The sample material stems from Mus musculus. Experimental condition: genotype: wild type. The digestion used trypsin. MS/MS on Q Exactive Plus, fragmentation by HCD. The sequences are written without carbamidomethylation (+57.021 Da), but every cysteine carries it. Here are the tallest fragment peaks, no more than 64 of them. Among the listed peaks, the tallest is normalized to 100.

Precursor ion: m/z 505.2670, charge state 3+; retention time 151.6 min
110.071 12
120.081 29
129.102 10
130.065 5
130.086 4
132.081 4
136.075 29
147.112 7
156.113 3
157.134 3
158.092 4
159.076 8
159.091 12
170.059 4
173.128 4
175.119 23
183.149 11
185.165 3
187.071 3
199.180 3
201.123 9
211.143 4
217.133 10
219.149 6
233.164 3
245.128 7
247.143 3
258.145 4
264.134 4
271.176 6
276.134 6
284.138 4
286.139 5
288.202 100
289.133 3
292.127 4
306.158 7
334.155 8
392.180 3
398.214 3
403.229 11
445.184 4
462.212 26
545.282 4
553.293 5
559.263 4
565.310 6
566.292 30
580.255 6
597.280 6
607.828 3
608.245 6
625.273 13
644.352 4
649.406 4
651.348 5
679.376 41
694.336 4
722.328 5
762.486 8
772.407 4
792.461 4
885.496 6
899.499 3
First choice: WFQYPIIYDIR - confident
PTMs: none
Molecular formula: C76H104N16O17
Precursor error: +1.7 ppm
Bond coverage: 9 of 10
Protein: Prohibitin-2 (Phb2, O35129)
Position in protein: 74-84
Species: Mus musculus
Fragment assignments: y2 at 288.202, y5 at 679.376, y4 at 566.292, imm. Y at 136.075, imm. F at 120.081, b3 at 462.212, y1 at 175.119, b4 at 625.273, imm. W at 159.091, int PI-CO at 183.149, y3 at 403.229, b2 at 334.155, a2 at 306.158, b4-NH3 at 608.245, y2-NH3 at 271.176, a4 at 597.280, int FQ at 276.134, b5 at 722.328, int PI at 211.143, int QY at 292.127, int QY-CO at 264.134, y6 at 792.461, a5 at 694.336, y1-NH3 at 158.092, b3-NH3 at 445.184, int IYD at 392.180